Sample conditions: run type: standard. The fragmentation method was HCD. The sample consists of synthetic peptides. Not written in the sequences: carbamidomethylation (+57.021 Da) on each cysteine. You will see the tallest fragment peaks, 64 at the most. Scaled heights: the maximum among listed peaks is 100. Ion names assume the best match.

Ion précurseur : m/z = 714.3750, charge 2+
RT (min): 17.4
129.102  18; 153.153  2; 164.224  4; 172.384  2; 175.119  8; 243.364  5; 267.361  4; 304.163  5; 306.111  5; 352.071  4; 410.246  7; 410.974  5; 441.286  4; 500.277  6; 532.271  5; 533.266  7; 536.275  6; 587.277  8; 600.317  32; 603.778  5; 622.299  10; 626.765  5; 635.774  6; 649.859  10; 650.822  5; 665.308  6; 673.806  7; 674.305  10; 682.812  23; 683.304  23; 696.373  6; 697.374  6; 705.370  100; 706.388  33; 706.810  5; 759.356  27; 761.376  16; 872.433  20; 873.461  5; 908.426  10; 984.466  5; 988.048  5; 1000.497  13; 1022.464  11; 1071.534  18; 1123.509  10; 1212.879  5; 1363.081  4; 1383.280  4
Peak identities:
mz,ion
175.119,y1 +R
622.299,y5
759.356,y6 +H
872.433,y7 +I
1000.497,y8 +Q
1071.534,y9 +A
536.275,y9²⁺
600.317,y10²⁺ +K
649.859,y11²⁺ +V
410.246,b4-H2O
705.370,p-H2O²⁺
Peptide: EVKAQIHSCISR
Estimated confidence: 99%
Could also be: none
PTMs: only the fixed ones; Formula: C59H102N20O19S; Calculated monoisotopic mass: 1426.7351 Da; Intensity explained: 46%